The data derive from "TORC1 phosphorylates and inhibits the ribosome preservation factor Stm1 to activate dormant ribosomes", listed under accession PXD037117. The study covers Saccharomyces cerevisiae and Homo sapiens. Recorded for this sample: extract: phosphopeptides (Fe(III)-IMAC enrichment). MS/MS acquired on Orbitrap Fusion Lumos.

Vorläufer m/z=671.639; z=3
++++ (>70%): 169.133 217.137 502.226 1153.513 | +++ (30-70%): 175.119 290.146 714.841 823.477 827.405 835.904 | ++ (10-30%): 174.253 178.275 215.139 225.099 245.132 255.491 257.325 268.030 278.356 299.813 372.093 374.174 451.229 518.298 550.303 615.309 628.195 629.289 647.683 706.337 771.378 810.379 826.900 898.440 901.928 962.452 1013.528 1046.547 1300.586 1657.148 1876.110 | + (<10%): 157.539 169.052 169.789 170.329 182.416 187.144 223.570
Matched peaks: 175.12 y1 +R, 290.15 y2 +D, 502.23 y4 +PD, 615.31 y5 +I, 245.13 b2 +LM, 374.17 b3 +E, 1153.51 y10-H3PO4, 714.84 y12-H3PO4(2+), 771.38 y13-H3PO4(2+), 835.90 y14-H3PO4(2+), 217.14 a2, 518.30 ELKF internal
Call: LMELKFPS[+79.9663]QDEIPDDR [99%]
Modifications: phosphorylation on S8
Formula: C84H134N21O32PS
Theoretical neutral mass: 2011.8962 Da
Share of listed intensity explained: 47%
Bond coverage: 6 of 15
Stretches of unproven order: L1-M2, L4-E11, P13-D14